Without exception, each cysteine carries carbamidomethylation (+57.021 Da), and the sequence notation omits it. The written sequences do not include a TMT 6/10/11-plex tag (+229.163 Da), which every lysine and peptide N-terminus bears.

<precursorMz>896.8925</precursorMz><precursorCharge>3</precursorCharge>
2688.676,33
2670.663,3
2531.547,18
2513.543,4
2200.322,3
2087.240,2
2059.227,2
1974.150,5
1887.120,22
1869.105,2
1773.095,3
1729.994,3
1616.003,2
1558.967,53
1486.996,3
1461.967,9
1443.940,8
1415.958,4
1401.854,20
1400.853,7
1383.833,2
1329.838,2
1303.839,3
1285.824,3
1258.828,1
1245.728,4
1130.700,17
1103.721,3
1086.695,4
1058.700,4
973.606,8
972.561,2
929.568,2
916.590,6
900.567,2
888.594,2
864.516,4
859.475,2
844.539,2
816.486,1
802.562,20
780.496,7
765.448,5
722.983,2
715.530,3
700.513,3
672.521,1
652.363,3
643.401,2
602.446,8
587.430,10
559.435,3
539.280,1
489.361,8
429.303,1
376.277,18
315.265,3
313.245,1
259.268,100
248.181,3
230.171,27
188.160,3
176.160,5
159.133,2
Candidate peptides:
1. KLSEGIKN(deam)GVGN(deam)SILIK: secure
Modified residues: deamidation on N8 and deamidation on N12; Calculated monoisotopic mass: 2687.6608 Da; Precursor error: -1.9 ppm; Intensity explained: 42%; Backbone bonds with an ion: 13 of 16; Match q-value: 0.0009; Protein: Enolase (eno, P37869); Taxon: Bacillus subtilis; Order taken from the database: S3-E4, V10-N12
Annotation: [(2688.676, "prec"), (230.171, "cleaved tag"), (1887.120, "b12"), (802.562, "y5"), (376.277, "y1"), (1130.700, "y9"), (587.430, "b1"), (489.361, "y2"), (602.446, "y3"), (973.606, "b5"), (916.590, "b4"), (1974.150, "b13"), (1086.695, "b6"), (1245.728, "y10"), (1058.700, "a6"), (559.435, "a1"), (700.513, "b2"), (2200.322, "b15"), (1773.095, "y13"), (715.530, "y4"), (2087.240, "b14"), (1616.003, "b9"), (888.594, "a4"), (900.567, "y6-17"), (643.401, "internal-GIKN(deam)"), (1869.105, "b12-18"), (672.521, "a2")]

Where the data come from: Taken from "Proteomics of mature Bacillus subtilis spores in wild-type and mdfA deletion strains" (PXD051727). The sample was taken from Bacillus subtilis PY79. Sample conditions: strain: PY79; material: mature spores; extract: high pH reversed-phase peptide fraction; fraction: 6. Protease for the digest: trypsin. The instrument was Orbitrap Fusion.